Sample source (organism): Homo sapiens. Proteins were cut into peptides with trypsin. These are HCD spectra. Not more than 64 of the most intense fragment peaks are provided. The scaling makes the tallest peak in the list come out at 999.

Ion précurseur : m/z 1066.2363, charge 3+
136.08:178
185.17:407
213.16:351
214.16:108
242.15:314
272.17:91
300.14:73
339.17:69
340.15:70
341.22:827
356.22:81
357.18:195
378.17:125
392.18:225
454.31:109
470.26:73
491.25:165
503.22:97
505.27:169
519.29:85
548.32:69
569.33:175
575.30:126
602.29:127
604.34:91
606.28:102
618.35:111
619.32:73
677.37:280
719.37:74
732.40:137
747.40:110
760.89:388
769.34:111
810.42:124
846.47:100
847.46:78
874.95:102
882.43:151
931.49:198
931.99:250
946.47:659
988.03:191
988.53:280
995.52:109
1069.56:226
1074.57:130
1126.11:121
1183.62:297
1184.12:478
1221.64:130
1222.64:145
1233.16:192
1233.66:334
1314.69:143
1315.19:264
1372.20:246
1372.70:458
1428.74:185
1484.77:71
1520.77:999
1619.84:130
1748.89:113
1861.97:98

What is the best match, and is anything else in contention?
  VLQLDYVDLYIIEVPMAFKPGDEIYPR: almost certain

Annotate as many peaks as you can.
y2 at 272.17, y4 at 548.32, y5 at 677.37, y8 at 946.47, y9 at 1074.57, y10 at 1221.64, y13 at 1520.77, y13^2 at 760.89, y14 at 1619.84, y14^2 at 810.42, y15 at 1748.89, y15^2 at 874.95, y16 at 1861.97, y16^2 at 931.49, y17^2 at 988.03, y18^2 at 1069.56, y20^2 at 1183.62, y21^2 at 1233.16, y22^2 at 1314.69, y23^2 at 1372.20, y24^2 at 1428.74, y25^3 at 995.52, b2 at 213.16, b3 at 341.22, b4 at 454.31, b5 at 569.33, b6 at 732.40, b10 at 1222.64, a2 at 185.17, int(LQ-CO) at 214.16, int(LQ) at 242.15, int(PMA) at 300.14, int(IIE) at 356.22, int(QLD) at 357.18, int(DYV) at 378.17, int(LDY) at 392.18, int(LQLD) at 470.26, int(LDYV) at 491.25, int(DLYI) at 505.27, int(YIIE) at 519.29, int(PMAFK) at 575.30, immonium Y at 136.08, y16^2 isotope at 931.99, y17^2 isotope at 988.53, y20^2 isotope at 1184.12, y21^2 isotope at 1233.66, y22^2 isotope at 1315.19, y23^2 isotope at 1372.70